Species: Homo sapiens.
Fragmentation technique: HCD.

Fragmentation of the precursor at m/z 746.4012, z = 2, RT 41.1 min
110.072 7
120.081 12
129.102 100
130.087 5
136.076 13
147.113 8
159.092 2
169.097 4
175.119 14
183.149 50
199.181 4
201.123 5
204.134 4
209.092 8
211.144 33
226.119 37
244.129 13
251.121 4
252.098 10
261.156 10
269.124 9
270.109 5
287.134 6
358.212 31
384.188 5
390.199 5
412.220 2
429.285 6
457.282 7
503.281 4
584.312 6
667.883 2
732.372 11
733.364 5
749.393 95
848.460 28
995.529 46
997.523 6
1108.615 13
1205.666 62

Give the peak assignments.
y6 749.393; y10 1205.666; internal PI-CO 183.149; y8 995.529; internal PI 211.144; internal PIF 358.212; y7 848.460; y1 175.119; imm. Y 136.076; y9 1108.615; imm. F 120.081; y6-NH3 732.372; b2-H2O 269.124; internal PIFV 457.282; b2 287.134; b2-NH3 270.109; b3 384.188; internal LS 201.123; b7-NH3(2+) 412.220

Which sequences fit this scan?
[+43.0058]-DKPIFVPLSNYR, firm

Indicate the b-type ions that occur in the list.
b2 and b3.

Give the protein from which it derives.
Napsin-A (NAPSA, O96009), residues 63 to 74.

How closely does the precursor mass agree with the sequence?
Calculated m/z: 746.4014; error: -0.2 ppm.

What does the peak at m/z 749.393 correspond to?
m/z 749.393: y6, the last 6 residues (PLSNYR), charge 1+.